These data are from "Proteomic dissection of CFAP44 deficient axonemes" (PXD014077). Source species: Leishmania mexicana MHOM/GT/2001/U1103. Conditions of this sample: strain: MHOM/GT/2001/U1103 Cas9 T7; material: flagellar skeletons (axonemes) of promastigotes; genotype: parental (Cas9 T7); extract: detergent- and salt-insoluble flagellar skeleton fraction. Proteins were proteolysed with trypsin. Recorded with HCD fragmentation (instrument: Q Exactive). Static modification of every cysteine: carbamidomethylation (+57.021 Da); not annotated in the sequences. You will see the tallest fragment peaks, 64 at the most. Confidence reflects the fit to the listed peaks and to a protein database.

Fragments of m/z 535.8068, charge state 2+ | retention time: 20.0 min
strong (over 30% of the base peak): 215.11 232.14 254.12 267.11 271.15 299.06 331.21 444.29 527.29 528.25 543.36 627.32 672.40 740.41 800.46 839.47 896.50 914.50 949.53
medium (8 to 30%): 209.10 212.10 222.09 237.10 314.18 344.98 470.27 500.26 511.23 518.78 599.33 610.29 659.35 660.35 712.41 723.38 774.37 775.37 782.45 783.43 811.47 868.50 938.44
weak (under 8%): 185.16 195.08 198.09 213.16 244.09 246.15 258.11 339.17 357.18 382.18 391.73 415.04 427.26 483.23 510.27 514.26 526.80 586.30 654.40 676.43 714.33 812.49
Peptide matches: {"NRQEVLVGR": "99%"}
PTMs: none
Monoisotopic mass: 1069.5992 Da
Explained intensity: 71%
Cleavages seen: 7 of 8
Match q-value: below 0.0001
Protein match: Coiled-coil domain-containing protein 39 (LMXM_30_0230, E9B1H3)
Location: 638-646
Observed mass: 1069.599 Da
Residues whose order the peaks leave open: N1-R2
Peak identities:
y2 232.14
y3 331.21
y4 444.29
y5 543.36
y6 672.40
y7 800.46
b2 271.15
b4 528.25
b5 627.32
b6 740.41
b7 839.47
b8 896.50
y2-NH3 215.11
y3-NH3 314.18
y4-NH3 427.26
y6-H2O 654.40
y7-H2O 782.45
y7-NH3 783.43
y7-H2O++ 391.73
y8-NH3++ 470.27
b2-NH3 254.12
b3-NH3 382.18
b4-NH3 511.23
b5-NH3 610.29
b6-NH3 723.38
a4 500.26
a5 599.33
a6 712.41
a8 868.50
prec-H2O++ 526.80
prec-NH3++ 527.29
internal VL-CO 185.16
internal VL 213.16
internal QE 258.11
internal QEV-H2O 339.17
internal QEV 357.18